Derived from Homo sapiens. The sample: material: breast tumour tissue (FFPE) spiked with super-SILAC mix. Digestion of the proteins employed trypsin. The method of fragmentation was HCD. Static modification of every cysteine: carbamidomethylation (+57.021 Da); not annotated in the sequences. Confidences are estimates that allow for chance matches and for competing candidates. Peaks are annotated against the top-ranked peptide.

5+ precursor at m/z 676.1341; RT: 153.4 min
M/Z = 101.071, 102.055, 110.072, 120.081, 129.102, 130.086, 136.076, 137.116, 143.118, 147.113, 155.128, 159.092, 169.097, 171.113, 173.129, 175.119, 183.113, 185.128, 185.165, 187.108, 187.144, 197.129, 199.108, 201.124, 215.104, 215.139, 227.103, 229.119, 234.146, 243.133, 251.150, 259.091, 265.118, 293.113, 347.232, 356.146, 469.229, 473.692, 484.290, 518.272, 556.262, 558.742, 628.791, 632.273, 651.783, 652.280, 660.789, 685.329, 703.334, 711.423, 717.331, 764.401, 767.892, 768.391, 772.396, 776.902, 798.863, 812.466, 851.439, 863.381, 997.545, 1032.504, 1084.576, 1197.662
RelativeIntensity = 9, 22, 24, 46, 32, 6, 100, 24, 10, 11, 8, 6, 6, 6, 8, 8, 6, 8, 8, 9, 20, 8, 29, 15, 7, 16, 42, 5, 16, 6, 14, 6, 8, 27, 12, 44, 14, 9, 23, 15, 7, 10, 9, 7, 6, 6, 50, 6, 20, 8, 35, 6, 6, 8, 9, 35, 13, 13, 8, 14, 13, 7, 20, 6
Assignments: 147.11 -> y1, 234.15 -> y2, 347.23 -> y3, 484.29 -> y4, 711.42 -> y6, 812.47 -> y7, 997.55 -> y9, 1084.58 -> y10, 1197.66 -> y11, 776.90 -> y14++, 518.27 -> y14+++, 473.69 -> b8++, 558.74 -> b10++, 632.27 -> b11++, 660.79 -> b12++, 717.33 -> b13++, 798.86 -> b14++, 863.38 -> b15++, 129.10 -> y1-H2O, 130.09 -> y1-NH3, 767.89 -> y14-H2O++, 768.39 -> y14-NH3++, 651.78 -> b12-H2O++, 652.28 -> b12-NH3++, 143.12 -> int. IG-CO, 171.11 -> int. IG, 173.13 -> int. LS-CO, 183.11 -> int. LS-H2O, 187.14 -> int. TI-CO, 197.13 -> int. VP, 199.11 -> int. PE-CO, 201.12 -> int. LS, 215.14 -> int. TI, 227.10 -> int. PE, 229.12 -> int. EV, 243.13 -> int. EL, 251.15 -> int. IH, 259.09 -> int. EE, 265.12 -> int. YE-CO, 293.11 -> int. YE, 356.15 -> int. PEE, 469.23 -> int. PEEL, 556.26 -> int. PEELS, 101.07 -> immonium Q, 102.06 -> immonium E, 110.07 -> immonium H, 120.08 -> immonium F, 136.08 -> immonium Y
Suggested sequence: KMGEDM[Oxidation]HTIGFGIYEVPEELSGQTNIHLSK, 0.55; or KM[Oxidation]GEDMHTIGFGIYEVPEELSGQTNIHLSK, 0.45
Positional isomers that this scan does not fully resolve.
Precursor neutral mass: 3375.634 Da